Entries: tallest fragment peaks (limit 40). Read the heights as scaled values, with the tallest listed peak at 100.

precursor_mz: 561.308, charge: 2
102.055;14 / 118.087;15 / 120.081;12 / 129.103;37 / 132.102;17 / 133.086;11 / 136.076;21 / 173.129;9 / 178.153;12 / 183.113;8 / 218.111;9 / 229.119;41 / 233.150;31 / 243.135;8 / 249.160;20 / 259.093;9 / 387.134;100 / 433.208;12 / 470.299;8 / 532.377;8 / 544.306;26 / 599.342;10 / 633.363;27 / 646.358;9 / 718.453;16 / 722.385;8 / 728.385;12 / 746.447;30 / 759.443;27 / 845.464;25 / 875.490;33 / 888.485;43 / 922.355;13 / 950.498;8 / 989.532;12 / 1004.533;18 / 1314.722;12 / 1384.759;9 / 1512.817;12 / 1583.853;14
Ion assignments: 118.087 (y1 +V), 845.464 (y7), 633.363 (b5), 746.447 (b6 +I), 875.490 (b7 +E), 1004.533 (b8 +E), 229.119 (y2-H2O), 249.160 (a2), 718.453 (a6), 470.299 (internal LKDL), 102.055 (imm(E)), 136.076 (imm(Y))
Potential peptides:
1. YLKDLIEEV | 0.99
Modified residues: none
Calculated monoisotopic mass: 1120.6016 Da
Bonds covered: 5 of 8
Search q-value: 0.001
Protein: Cyclic AMP-dependent transcription factor ATF-4 (ATF4, P18848)
Observed mass: 1120.601 Da

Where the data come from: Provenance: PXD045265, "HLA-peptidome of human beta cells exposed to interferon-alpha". Source species: Homo sapiens. Sample conditions: strain: ECN90 beta-cell line; material: pancreatic beta cells; treatment: interferon-alpha; fraction: odd HPLC fractions pool. No protease digestion was performed before the peptides were measured. Instrument: Q Exactive HF.